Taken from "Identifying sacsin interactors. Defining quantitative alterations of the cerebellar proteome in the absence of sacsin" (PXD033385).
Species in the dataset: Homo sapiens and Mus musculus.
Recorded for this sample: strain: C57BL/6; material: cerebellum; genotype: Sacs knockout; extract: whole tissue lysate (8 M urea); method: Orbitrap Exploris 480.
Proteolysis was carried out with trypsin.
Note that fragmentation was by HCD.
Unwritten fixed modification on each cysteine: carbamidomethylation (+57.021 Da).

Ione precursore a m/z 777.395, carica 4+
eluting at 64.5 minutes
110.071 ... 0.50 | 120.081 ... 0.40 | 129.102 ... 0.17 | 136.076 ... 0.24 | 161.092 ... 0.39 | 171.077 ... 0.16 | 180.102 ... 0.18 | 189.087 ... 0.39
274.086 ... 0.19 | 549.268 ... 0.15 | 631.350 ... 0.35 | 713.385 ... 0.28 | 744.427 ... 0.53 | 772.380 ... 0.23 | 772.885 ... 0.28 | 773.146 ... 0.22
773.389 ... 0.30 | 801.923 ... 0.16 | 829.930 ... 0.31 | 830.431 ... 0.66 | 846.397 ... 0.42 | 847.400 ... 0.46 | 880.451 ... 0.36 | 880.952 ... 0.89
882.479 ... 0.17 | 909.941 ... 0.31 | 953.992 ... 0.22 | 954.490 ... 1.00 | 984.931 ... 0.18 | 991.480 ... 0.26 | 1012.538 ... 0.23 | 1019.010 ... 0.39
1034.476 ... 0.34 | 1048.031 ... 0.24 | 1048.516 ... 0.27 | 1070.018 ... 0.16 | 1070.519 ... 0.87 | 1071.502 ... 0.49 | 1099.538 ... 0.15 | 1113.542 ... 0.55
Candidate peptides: {"SVTQRWERGEISNFQYLMHLNTLAGR": 0.85}
Formula: C136H212N42O40S
Monoisotopic mass: 3105.5567 Da
Order not fixed by the main ion series: S1-N13, F14-Q15, N21-R26
Peak annotations: y14-H2O++ = 830.43 | b18++ = 1113.54 | y7 = 744.43 | immonium H = 110.07 | immonium F = 120.08 | y6 = 631.35 | b15++ = 909.94 | y13-H2O++ = 773.39 | precursor-H2O++++ = 772.89 | b16++ = 991.48 | b17++ = 1048.03 | immonium Y = 136.08 | b13++ = 772.38 | y9 = 1012.54 | precursor-NH3++++ = 773.15